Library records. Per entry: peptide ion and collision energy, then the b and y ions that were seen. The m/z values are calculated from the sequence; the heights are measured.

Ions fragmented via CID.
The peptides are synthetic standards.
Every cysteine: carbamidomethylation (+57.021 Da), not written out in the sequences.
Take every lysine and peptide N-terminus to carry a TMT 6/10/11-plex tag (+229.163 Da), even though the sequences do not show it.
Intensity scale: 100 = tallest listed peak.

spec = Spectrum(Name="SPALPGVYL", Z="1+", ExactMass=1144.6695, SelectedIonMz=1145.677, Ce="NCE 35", Mz=np.array([414.26, 485.29, 548.31, 598.38, 661.39, 695.43, 752.45, 829.48, 851.52, 1014.58]), I=np.array([1, 27, 23, 100, 5, 3, 14, 23, 60, 43]), ann=["b2", "b3", "y5", "b4", "y6", "b5", "b6", "y8", "b7", "b8"])

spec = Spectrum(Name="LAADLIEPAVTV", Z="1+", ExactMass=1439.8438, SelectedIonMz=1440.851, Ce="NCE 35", Mz=np.array([414.29, 485.33, 600.36, 713.44, 826.52, 955.57, 956.53, 1052.62, 1123.66, 1222.72, 1323.77]), I=np.array([1, 3, 44, 26, 41, 100, 5, 5, 17, 36, 13]), ann=["b2", "b3", "b4", "b5", "b6", "b7", "y9", "b8", "b9", "b10", "b11"])

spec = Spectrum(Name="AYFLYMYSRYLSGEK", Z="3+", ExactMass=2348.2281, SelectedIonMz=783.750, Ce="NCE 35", Mz=np.array([301.21, 376.28, 463.26, 464.27, 505.32, 541.31, 562.34, 584.83, 611.34, 649.37, 666.36, 712.87, 724.42, 731.88, 762.46, 794.40, 813.41, 850.94, 869.96, 887.49, 894.46, 922.97, 925.52, 943.49, 987.49, 1018.53, 1025.02, 1081.62, 1181.59, 1268.62, 1331.72, 1700.87]), I=np.array([14, 49, 7, 15, 7, 4, 22, 7, 24, 50, 12, 31, 36, 51, 100, 11, 25, 15, 28, 46, 10, 8, 28, 43, 53, 25, 58, 3, 8, 6, 1, 1]), ann=["b1", "y1", "y6++", "b2", "y2", "y7++", "y3", "y8++", "b3", "y4", "y9++", "b9++", "b4", "y10++", "y5", "b10++", "y11++", "b11++", "y12++", "b5", "b12++", "b13++", "y6", "y13++", "b14++", "b6", "y14++", "y7", "b7", "b8", "y9", "b11"])